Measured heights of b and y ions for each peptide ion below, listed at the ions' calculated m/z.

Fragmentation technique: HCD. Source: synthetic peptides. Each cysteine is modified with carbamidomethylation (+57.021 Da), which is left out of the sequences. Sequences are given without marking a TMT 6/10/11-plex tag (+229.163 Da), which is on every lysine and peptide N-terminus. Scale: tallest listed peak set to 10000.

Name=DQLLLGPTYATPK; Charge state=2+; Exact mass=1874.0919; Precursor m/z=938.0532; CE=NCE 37
345.1971 ... 2300 (b1)
376.2757 ... 1801 (y1)
473.2557 ... 4099 (b2)
473.3285 ... 10000 (y2)
574.3762 ... 1700 (y3)
586.3398 ... 6099 (b3)
645.4133 ... 1100 (y4)
699.4238 ... 6699 (b4)
808.4766 ... 500 (y5)
812.5079 ... 3501 (b5)
869.5294 ... 2000 (b6)
909.5243 ... 200 (y6)
1006.5771 ... 900 (y7)
1063.5985 ... 1700 (y8)
1067.6299 ... 400 (b8)
1176.6826 ... 600 (y9)
1230.6931 ... 300 (b9)
1289.7666 ... 300 (y10)
1301.7302 ... 400 (b10)
1402.7780 ... 300 (b11)
END

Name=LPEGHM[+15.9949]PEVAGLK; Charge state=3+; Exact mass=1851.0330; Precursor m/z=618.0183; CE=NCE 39
343.2543 ... 3301 (b1)
376.2757 ... 3799 (y1)
382.2186 ... 10000 (b5(2+))
440.3070 ... 100 (b2)
455.7363 ... 3501 (b6(2+))
471.7947 ... 500 (y7(2+))
489.3598 ... 1100 (y2)
546.3813 ... 5298 (y3)
568.7840 ... 1000 (b8(2+))
569.3496 ... 1400 (b3)
617.4184 ... 6499 (y4)
626.3711 ... 6699 (b4)
716.4868 ... 2900 (y5)
763.4300 ... 2700 (b5)
845.5294 ... 600 (y6)
910.4654 ... 500 (b6)
942.5822 ... 4099 (y7)
END

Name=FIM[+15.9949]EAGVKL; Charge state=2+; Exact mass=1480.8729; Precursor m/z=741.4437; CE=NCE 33
377.2386 ... 10000 (b1)
489.3598 ... 4700 (y2)
490.3227 ... 6802 (b2)
588.4282 ... 1200 (y3)
637.3581 ... 1400 (b3)
645.4497 ... 4600 (y4)
675.8964 ... 5601 (b8(2+))
716.4868 ... 5498 (y5)
766.4007 ... 2200 (b4)
837.4378 ... 1200 (b5)
845.5294 ... 2800 (y6)
894.4592 ... 700 (b6)
992.5648 ... 1899 (y7)
993.5276 ... 1899 (b7)
1105.6488 ... 1899 (y8)
END

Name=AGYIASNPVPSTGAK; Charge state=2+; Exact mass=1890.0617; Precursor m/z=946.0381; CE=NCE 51
301.2073 ... 4600 (b1)
358.2288 ... 8501 (b2)
376.2757 ... 2100 (y1)
447.3128 ... 600 (y2)
493.2976 ... 9502 (y8(2+))
504.3343 ... 1100 (y3)
521.2921 ... 10000 (b3)
605.3820 ... 800 (y4)
634.3762 ... 3701 (b4)
692.4140 ... 500 (y5)
705.4133 ... 2200 (b5)
789.4668 ... 1300 (y6)
792.4453 ... 900 (b6)
906.4882 ... 600 (b7)
END

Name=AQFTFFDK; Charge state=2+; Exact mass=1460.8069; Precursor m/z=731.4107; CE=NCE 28
301.2073 ... 2900 (b1)
376.2757 ... 10000 (y1)
429.2659 ... 2600 (b2)
491.3027 ... 900 (y2)
576.3343 ... 1600 (b3)
638.3711 ... 1200 (y3)
677.3820 ... 1300 (b4)
785.4395 ... 1200 (y4)
824.4504 ... 900 (b5)
886.4872 ... 1500 (y5)
971.5188 ... 500 (b6)
1033.5555 ... 1100 (y6)
1086.5458 ... 4500 (b7)
1161.6141 ... 900 (y7)
END

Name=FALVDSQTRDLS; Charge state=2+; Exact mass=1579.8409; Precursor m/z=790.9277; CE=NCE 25
219.1339 ... 300 (y2)
377.2386 ... 2600 (b1)
448.2757 ... 2000 (b2)
561.3598 ... 2100 (b3)
591.3097 ... 200 (y5)
624.3509 ... 1400 (b9(2+))
660.4282 ... 1700 (b4)
681.8644 ... 5498 (b10(2+))
738.4064 ... 4500 (b11(2+))
775.4551 ... 10000 (b5)
806.4003 ... 8901 (y7)
862.4872 ... 200 (b6)
921.4272 ... 900 (y8)
990.5458 ... 400 (b7)
1020.4956 ... 800 (y9)
1133.5797 ... 500 (y10)
1204.6168 ... 900 (y11)
END

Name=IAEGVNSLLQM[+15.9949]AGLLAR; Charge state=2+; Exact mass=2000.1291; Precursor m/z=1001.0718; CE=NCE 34
175.1190 ... 4443 (y1)
343.2543 ... 10000 (b1)
414.2914 ... 5557 (b2)
529.3456 ... 1111 (y5)
543.3340 ... 6665 (b3)
600.3555 ... 3333 (b4)
699.4238 ... 4443 (b5)
813.4668 ... 2222 (b6)
900.4988 ... 2222 (b7)
1013.5829 ... 2222 (b8)
1126.6670 ... 2222 (b9)
1254.7255 ... 2222 (b10)
1302.7198 ... 2222 (y12)
END